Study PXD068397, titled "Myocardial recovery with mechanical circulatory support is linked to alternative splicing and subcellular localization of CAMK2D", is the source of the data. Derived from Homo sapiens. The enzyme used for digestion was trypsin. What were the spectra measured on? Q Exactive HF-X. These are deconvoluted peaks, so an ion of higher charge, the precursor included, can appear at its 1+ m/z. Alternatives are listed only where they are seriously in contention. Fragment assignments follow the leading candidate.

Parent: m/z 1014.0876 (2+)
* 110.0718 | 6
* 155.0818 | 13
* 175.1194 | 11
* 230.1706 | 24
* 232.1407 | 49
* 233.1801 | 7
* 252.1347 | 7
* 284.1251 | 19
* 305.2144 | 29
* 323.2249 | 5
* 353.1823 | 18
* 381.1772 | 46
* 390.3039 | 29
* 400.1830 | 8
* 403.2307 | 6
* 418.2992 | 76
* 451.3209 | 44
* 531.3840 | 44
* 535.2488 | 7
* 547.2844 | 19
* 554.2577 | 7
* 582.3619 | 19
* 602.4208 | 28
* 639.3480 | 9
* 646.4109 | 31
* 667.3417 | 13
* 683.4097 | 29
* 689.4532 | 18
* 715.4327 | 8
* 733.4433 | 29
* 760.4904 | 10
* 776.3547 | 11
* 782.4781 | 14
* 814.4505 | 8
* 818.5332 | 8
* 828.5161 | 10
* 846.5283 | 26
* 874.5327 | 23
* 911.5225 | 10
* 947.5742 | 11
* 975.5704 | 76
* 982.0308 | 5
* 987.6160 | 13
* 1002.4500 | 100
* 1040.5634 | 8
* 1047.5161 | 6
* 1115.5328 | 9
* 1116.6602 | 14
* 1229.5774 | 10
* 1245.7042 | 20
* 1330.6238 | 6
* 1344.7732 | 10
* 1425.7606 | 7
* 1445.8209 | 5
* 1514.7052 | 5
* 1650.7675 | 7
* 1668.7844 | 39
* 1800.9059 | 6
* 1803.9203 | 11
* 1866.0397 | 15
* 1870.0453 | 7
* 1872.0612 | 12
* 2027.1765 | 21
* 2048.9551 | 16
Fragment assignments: 451.32 = y1+, 582.36 = y2+, 683.41 = y3+, 782.48 = y4+, 911.52 = y5+, 1040.56 = y6+, 1425.76 = y10+, 418.30 = b1+, 531.38 = b2+, 602.42 = b3+, 689.45 = b4+, 760.49 = b5+, 874.53 = b6+, 987.62 = b7+, 1116.66 = b8+, 1245.70 = b9+, 1344.77 = b10+, 1445.82 = b11+, 390.30 = a1+, 2027.18 = parent+, 305.21 = cleaved tag
Possible identities:
1. [TMTpro]-LLASANLEEVTMK[TMTpro] 0.99
Chemical formula: C77[13C]14H157N17[15N]4O27S; Mass error: -1.1 ppm; Protein: Protein DEK (DEK, P35659); Neutral mass: 2026.161 Da